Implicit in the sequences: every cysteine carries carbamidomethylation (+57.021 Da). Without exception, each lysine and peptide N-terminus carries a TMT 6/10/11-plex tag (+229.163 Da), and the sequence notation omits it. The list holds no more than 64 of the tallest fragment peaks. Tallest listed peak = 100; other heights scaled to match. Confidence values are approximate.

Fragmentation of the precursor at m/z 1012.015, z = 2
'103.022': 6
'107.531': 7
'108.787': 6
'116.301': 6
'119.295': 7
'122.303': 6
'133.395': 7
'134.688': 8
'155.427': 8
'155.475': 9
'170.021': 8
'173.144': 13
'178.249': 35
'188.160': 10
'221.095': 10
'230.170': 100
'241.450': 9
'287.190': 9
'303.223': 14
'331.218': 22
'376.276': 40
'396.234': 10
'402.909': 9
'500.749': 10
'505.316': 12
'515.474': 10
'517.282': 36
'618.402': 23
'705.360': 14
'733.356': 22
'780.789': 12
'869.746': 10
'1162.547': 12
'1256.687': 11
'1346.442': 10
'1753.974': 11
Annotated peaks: [(376.276, "y1 +K"), (505.316, "y2 +E"), (618.402, "y3 +I"), (331.218, "b1 +T"), (517.282, "b3 +AD"), (733.356, "b5 +SE"), (1162.547, "b9"), (303.223, "a1"), (705.360, "a5"), (230.170, "whole tag")]
Peptide call: TADSEVNTDQDIEK
Probability correct: 0.99
Mods: only the fixed ones
Elemental formula: C78[13C]8H141N19[15N]2O34
Monoisotopic mass: 2022.0159 Da
Backbone bonds with an ion: 7 of 13
Protein match: RING finger protein 214 (RNF214, Q8ND24)
Location: 211-224
Organism: Homo sapiens
Precursor neutral mass: 2022.015 Da

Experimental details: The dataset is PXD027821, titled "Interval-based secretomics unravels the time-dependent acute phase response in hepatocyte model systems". The sample originates from Homo sapiens. Sample details: material: secretome (cell culture supernatant). The sample was digested using trypsin. Analysis was carried out on Q Exactive.